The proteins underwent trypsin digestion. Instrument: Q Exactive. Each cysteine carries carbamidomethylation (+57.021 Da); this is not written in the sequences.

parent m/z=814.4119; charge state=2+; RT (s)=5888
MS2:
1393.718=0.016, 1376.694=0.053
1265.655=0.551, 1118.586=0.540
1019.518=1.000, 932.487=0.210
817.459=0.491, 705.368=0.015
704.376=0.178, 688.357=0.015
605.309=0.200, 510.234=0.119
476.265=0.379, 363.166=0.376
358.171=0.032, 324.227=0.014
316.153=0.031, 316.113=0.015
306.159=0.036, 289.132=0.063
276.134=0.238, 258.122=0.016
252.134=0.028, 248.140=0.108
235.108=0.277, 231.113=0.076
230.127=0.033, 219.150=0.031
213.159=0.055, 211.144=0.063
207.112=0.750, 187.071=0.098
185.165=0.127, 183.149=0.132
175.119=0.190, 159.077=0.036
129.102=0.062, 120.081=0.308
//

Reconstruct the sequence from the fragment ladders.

For precursor m/z 814.4119 and charge 2+: neutral mass 1626.809 Da.

We read the y series from the C-terminus, starting from water plus a proton (19.018):
y1 175.119: +156.101 = R
y2 306.159: +131.040 = M
y4 476.265: +170.106 = a gap consistent with A + V, or G + L/I
y5 605.309: +129.044 = E
y6 704.376: +99.067 = V
y7 817.459: +113.083 = L/I
y8 932.487: +115.028 = D
y9 1019.518: +87.031 = S
y10 1118.586: +99.068 = V
y11 1265.655: +147.069 = F
y12 1393.718: +128.063 = Q
Last y ion to MH+: 234.10 = a gap consistent with A + Y, or F + S, or H + P

b series, reading in from the N-terminus, initial value a proton (1.007):
b2 235.108: +234.101 = a gap consistent with A + Y, or F + S, or H + P
b3 363.166: +128.058 = Q
b4 510.234: +147.068 = F

That gives <234.101>QFVSDLVE<170.106>MR; these steps do not settle the rest. Each L may be isoleucine.

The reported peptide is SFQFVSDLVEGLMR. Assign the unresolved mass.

234.101 = SF (calculated 234.100)
170.106 = GL (calculated 170.106)
Its calculated mass is 1626.808 Da, and the precursor gives 1626.809.

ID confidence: high
Ion assignments: 120.08 is immonium F, 159.08 is int. EG-CO, 175.12 is y1+, 185.17 is int. LV-CO, 187.07 is int. EG, 207.11 is a2+, 213.16 is int. LV, 235.11 is b2+, 248.14 is int. FQ-CO, 276.13 is int. FQ, 289.13 is y2-NH3+, 306.16 is y2+, 316.15 is int. SDL, 363.17 is b3+, 476.27 is y4+, 510.23 is b4+, 605.31 is y5+, 688.36 is y12-H2O++, 704.38 is y6+, 817.46 is y7+, 932.49 is y8+, 1019.52 is y9+, 1118.59 is y10+, 1265.66 is y11+, 1376.69 is y12-NH3+, 1393.72 is y12+